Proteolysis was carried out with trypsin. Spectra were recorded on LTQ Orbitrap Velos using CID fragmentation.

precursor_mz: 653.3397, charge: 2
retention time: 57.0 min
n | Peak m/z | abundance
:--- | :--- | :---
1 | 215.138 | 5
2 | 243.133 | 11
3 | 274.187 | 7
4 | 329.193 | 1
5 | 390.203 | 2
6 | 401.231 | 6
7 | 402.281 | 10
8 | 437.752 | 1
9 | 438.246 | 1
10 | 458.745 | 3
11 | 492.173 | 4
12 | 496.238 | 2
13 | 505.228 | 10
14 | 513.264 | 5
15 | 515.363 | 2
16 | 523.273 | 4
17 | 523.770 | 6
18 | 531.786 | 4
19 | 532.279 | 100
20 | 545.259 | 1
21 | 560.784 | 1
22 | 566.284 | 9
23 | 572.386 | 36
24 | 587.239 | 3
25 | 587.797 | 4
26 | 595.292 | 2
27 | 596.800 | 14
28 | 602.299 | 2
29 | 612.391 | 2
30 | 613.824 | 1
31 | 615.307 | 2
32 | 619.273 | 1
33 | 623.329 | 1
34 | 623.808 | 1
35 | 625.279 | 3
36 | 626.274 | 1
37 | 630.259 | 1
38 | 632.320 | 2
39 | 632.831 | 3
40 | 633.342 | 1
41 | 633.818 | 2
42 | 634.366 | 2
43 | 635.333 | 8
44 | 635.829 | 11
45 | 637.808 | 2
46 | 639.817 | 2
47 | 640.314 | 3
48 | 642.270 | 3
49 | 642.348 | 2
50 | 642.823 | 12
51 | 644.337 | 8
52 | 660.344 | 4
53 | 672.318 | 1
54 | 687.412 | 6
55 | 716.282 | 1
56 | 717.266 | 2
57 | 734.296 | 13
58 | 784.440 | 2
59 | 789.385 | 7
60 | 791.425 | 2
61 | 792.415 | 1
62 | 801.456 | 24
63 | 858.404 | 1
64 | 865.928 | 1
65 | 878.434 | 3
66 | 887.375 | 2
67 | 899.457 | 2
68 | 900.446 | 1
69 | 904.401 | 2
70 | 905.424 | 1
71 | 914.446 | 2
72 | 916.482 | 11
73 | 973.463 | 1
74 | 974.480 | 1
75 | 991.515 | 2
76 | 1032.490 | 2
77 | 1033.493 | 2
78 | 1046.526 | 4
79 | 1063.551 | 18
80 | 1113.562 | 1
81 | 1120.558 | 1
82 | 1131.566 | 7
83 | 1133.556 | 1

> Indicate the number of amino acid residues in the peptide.
11 residues long.

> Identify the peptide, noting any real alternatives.
LEFDNDGLKVR (confidence 0.99)

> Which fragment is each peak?
a(2): 215.138
b(2): 243.133
y(2): 274.187
b(3): 390.203
y(7)²⁺: 401.231
y(3): 402.281
y(8)²⁺: 458.745
FDND internal: 492.173
b(4): 505.228
y(4): 515.363
y(9)-H2O²⁺: 523.273
y(9)-NH3²⁺: 523.770
y(9)²⁺: 532.279
b(10)²⁺: 566.284
y(5): 572.386
y(10)-H2O²⁺: 587.797
y(10)²⁺: 596.800
b(5): 619.273
p-H2O²⁺: 644.337
y(6): 687.412
b(6)-H2O: 716.282
b(6)-NH3: 717.266
b(6): 734.296
y(7): 801.456
b(8)-NH3: 887.375
y(8)-NH3: 899.457
b(8): 904.401
y(8): 916.482
b(9): 1032.490
b(9) 13C: 1033.493
y(9)-NH3: 1046.526
y(9): 1063.551
b(10)-H2O: 1113.562
b(10): 1131.566

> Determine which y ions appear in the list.
y2, y3, y4, y5, y6, y7, y8, y9 and y10.

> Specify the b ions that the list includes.
b2, b3, b4, b5, b6, b8, b9 and b10.